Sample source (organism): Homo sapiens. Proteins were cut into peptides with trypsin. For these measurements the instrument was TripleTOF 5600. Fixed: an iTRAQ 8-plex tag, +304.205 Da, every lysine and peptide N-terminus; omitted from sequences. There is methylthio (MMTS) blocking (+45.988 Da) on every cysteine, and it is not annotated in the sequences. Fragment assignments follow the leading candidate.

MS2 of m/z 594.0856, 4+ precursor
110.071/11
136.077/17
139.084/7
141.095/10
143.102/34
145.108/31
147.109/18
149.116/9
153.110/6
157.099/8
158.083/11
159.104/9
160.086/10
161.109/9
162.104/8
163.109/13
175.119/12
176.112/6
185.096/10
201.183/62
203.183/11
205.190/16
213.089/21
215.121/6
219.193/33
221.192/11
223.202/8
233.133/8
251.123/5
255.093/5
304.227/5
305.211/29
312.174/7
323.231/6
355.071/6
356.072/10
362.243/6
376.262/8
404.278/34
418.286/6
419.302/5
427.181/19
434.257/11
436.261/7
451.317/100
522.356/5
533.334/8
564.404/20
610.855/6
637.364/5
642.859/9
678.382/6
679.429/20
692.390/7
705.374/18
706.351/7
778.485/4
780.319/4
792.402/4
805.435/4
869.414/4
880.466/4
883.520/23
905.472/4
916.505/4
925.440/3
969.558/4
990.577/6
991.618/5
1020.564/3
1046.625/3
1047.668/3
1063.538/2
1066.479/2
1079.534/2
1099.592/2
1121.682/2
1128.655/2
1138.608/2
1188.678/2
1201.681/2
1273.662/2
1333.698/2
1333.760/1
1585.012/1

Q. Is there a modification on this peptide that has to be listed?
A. Yes, this peptide has oxidation on M5.

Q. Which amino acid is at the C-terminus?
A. Lysine (K)

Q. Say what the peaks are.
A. {"451.32": "y1", "564.40": "y2", "679.43": "y3", "778.49": "y4", "990.58": "y6", "404.28": "b1", "705.37": "b4", "642.86": "b6^2", "692.39": "b7^2", "905.47": "b11^2", "427.18": "PDVD internal", "305.21": "cleaved tag"}

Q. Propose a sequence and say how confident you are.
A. VEGDM[Oxidation]KVPDVDIK
Reliability: fairly high